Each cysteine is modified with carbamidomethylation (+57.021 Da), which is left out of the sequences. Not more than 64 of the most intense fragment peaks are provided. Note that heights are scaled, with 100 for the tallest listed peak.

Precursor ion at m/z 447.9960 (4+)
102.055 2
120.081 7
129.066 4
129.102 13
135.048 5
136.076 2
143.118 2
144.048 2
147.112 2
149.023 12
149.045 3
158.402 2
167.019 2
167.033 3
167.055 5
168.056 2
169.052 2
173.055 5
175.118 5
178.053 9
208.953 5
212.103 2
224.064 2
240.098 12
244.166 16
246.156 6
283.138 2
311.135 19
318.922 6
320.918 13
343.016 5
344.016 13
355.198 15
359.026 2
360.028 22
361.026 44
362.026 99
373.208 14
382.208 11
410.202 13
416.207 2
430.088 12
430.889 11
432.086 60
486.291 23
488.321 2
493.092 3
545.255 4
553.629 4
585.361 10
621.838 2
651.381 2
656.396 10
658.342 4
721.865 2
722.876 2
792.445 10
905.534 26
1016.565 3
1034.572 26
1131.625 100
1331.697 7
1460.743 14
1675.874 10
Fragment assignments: y1 = 175.118, y6 = 792.445, y7 = 905.534, y8 = 1034.572, y9 = 1131.625, y11 = 1331.697, y12 = 1460.743, y14 = 1675.874, b6 = 658.342, y8-H2O = 1016.565, y10-H2O^2 = 621.838, y12-H2O^2 = 721.865, imm E = 102.055, imm Y = 136.076
Interpretation: LSKEAEPEIYNAIRR
Conf.: 0.99
Mods: none
Formula: C78H129N23O25
Calculated monoisotopic mass: 1787.9530 Da
Mass error: +1.1 ppm
Cleavages seen: 8 of 14
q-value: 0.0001
Protein match: Phosphoenolpyruvate carboxykinase (ATP) (pckA, Q8X733)
Protein positions: 292-306
Organism: Escherichia coli
Stretches of unproven order: S2-K3, A5-E6, Y10-R14

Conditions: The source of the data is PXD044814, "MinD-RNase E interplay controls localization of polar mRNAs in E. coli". The sample was sourced from Escherichia coli. Sample conditions: strain: chi1488 (minicell-producing); material: minicells (cell poles); extract: anti-GFP pull-down of MS2-GFP-bound RNA, on-bead tryptic digest. The proteins underwent trypsin digestion. Mass spectrometer: Q Exactive Plus. Fragment peaks have been charge-reduced to 1+ wherever their charge could be determined.